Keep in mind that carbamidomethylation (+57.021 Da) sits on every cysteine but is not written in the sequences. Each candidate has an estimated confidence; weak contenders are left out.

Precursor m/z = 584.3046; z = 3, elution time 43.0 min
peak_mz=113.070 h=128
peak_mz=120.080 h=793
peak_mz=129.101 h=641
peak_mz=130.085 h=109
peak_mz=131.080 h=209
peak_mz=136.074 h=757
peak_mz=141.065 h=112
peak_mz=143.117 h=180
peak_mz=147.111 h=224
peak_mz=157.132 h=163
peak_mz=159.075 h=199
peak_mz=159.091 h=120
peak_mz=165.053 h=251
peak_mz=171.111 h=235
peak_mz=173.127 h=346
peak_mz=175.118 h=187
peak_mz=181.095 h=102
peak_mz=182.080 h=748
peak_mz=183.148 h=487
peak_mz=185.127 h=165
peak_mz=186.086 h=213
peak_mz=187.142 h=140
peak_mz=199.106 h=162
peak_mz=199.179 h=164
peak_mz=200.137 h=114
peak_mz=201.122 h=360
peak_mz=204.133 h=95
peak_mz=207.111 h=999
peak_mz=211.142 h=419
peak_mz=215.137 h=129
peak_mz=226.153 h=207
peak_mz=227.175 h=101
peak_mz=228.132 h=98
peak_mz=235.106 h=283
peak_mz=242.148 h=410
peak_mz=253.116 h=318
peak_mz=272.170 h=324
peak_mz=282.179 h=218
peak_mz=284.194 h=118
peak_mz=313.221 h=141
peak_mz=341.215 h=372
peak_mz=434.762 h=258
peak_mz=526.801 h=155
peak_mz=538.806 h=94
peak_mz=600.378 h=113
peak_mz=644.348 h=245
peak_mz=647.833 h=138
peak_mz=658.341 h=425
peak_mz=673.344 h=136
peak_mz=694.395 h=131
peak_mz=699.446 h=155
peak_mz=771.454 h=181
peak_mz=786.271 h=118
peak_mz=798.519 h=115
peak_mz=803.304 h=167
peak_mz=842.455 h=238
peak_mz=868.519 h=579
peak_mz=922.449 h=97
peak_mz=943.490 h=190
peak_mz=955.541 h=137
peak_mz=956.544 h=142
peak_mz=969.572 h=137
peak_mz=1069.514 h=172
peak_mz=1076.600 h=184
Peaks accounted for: Imm-F 120.080 | y1-H2O 129.101 | y2-NH3 201.122 | y1 147.111 | a2 131.080 | b2 159.075 | y9 1069.514 | y11++ 647.833 | y2-H2O 200.137 | b2-H2O 141.065 | y1-NH3 130.085 | y8 922.449
Candidate peptides:
#1 GTGQLPKFEEDLFAAK	fairly high, 90%
Formula: C80H123N19O25
Calculated mass: 1749.8938 Da
Precursor mass error: -1.0 ppm
Cleavage: one end was not made by the enzyme
Residues the ladder does not order: G1-T2, G3-L5, P6-K7, E9-A15

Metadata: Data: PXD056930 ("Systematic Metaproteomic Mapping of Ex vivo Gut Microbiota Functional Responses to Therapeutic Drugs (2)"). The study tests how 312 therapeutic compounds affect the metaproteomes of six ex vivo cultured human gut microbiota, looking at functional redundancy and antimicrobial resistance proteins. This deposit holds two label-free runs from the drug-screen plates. Recorded for this sample: organism: human gut metagenome; material: feces (ex vivo cultured gut microbiota). Proteolysis: trypsin. Instrument: Orbitrap Exploris 480 (fragmentation by HCD).